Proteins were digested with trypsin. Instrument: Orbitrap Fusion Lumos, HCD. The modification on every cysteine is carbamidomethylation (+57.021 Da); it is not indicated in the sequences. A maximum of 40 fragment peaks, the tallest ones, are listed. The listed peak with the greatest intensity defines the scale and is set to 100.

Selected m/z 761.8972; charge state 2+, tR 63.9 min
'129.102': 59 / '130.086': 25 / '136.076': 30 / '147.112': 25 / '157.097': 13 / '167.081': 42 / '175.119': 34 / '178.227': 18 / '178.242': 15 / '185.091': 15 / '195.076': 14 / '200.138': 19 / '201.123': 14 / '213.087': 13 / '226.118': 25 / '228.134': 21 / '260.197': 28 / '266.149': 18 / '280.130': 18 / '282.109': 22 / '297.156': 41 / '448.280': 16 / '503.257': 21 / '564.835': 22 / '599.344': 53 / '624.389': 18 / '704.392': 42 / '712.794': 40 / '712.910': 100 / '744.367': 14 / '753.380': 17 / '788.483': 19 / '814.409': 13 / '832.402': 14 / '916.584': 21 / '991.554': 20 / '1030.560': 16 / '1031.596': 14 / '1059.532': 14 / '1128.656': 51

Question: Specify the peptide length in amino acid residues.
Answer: The peptide has 13 residues.

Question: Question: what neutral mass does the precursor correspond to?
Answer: It comes to 1521.780 Da, via (m/z − 1.00728) × 2.

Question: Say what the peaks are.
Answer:
147.112	y1 +K
260.197	y2 +L
448.280	y4 +ST
788.483	y7 +INL
916.584	y8 +K
1031.596	y9 +D
1128.656	y10 +P
564.835	y10 2+
228.134	b2 +NL
129.102	y1-H2O
130.086	y1-NH3
599.344	y11-H3PO4 2+
297.156	b3-H3PO4
200.138	a2
712.910	prec-H3PO4 2+
753.380	prec-NH3 2+
185.091	internal PD-CO
201.123	internal LS
213.087	internal PD

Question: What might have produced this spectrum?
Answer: NLS[+79.9663]PDKINLSTLK
Conf.: 0.99

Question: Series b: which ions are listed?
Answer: b2.

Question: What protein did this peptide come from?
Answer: Bridge-like lipid transfer protein family member 3B (Bltp3b, A2RSJ4), residues 19 to 31 (shared; other genes: 1).

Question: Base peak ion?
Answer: m/z 712.910 is prec-H3PO4 2+: the whole peptide after loss of phosphoric acid.

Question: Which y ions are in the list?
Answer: y1, y2, y4, y7, y8, y9 and y10.